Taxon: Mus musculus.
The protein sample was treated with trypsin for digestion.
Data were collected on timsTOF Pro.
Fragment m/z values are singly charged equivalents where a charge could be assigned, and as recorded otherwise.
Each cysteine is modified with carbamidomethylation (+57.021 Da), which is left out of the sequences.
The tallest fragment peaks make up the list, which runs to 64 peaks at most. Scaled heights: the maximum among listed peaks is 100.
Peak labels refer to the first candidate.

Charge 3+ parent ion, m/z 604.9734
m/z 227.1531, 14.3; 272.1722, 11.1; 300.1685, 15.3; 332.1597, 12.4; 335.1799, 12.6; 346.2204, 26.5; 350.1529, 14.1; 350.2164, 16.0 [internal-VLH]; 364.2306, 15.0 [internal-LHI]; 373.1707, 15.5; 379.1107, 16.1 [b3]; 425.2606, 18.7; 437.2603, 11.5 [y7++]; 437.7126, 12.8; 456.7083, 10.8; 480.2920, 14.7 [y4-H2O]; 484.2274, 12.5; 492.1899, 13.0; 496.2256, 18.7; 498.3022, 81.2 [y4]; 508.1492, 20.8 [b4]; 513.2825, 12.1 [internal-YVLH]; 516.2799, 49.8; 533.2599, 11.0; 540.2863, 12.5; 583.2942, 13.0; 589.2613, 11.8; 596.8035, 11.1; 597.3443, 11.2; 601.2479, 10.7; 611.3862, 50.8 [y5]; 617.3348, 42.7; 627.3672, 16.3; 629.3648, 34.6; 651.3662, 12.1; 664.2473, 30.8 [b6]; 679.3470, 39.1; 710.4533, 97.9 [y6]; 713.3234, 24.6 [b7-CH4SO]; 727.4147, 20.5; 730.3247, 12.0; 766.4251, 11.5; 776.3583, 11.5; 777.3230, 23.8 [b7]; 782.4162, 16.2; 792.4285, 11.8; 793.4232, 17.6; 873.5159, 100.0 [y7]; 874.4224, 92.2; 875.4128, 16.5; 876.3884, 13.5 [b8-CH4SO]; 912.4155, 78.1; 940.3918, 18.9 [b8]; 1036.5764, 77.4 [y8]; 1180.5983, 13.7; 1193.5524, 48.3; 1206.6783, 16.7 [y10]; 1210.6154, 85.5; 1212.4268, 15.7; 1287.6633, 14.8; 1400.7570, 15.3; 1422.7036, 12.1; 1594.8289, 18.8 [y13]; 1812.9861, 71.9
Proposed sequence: M(ox)ACEVGLYYVLHITK (0.99)
Mods: oxidation on M1
Chemical formula: C82H129N19O23S2
Mass error: +1.8 ppm
Share of listed intensity explained: 39%
Backbone bonds with an ion: 10 of 14
Taxon: Mus musculus
Precursor neutral mass: 1811.898 Da
Stretches of unproven order: M1-A2, H12-K15